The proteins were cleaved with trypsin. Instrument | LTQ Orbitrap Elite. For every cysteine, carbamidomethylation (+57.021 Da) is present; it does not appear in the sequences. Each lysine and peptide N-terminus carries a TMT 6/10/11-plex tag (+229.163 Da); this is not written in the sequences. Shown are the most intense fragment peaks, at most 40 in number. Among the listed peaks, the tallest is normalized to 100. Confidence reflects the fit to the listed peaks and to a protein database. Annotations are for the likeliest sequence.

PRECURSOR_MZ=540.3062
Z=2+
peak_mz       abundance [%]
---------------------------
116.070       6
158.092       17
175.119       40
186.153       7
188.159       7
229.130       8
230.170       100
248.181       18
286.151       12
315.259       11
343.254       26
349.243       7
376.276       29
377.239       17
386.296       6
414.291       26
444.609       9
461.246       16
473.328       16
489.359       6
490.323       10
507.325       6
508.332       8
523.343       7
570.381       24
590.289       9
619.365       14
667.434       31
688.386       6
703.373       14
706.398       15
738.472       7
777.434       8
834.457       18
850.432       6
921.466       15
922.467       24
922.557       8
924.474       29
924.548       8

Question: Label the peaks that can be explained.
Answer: 175.119 y1, 461.246 y5, 590.289 y6, 703.373 y7, 377.239 b1, 490.323 b2, 619.365 b3, 706.398 b4, 777.434 b5, 834.457 b6, 158.092 y1-NH3, 229.130 y2-NH3, 286.151 y3-NH3, 688.386 b4-H2O, 349.243 a1, 230.170 cleaved tag

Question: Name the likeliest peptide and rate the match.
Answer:
1. FIESAGAR	confident

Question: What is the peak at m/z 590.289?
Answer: Ion: y6. m/z: 590.289. Corresponds to the last 6 residues (ESAGAR), charge 1+.

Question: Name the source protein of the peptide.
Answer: Gamma-glutamyl hydrolase (Ggh, Q62867), residues 62 to 69.